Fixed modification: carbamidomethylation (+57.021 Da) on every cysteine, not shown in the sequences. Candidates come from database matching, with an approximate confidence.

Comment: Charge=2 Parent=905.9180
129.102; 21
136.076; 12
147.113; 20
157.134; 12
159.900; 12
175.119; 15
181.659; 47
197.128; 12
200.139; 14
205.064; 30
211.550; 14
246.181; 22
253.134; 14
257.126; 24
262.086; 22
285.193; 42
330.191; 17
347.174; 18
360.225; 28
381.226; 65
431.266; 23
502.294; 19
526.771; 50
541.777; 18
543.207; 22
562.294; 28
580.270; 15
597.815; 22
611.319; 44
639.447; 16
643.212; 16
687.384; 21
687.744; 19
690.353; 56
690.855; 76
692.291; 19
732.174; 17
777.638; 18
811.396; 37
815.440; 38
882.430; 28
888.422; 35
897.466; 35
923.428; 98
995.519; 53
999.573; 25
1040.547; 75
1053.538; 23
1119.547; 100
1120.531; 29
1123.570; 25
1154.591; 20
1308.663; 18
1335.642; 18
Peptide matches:
  M[Oxidation]GGLTTDPVPTGGDDPHK - very likely, 90%
Mods: oxidation on M1; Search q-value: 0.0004; Species: Mycobacterium tuberculosis; Observed mass: 1809.821 Da
Explained peaks:
mz,ion
147.113,y1
381.226,y3
923.428,y9
1119.547,y11
1335.642,y13
205.064,b2
262.086,b3
692.291,b7
888.422,b9
129.102,y1-18
543.207,internal PTGGDD

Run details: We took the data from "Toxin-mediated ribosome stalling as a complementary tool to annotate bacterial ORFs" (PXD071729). Sample origin: Mycobacterium tuberculosis H37Rv. The peptides come from proteins digested with trypsin. The mass spectrometer used for acquisition was Orbitrap Eclipse.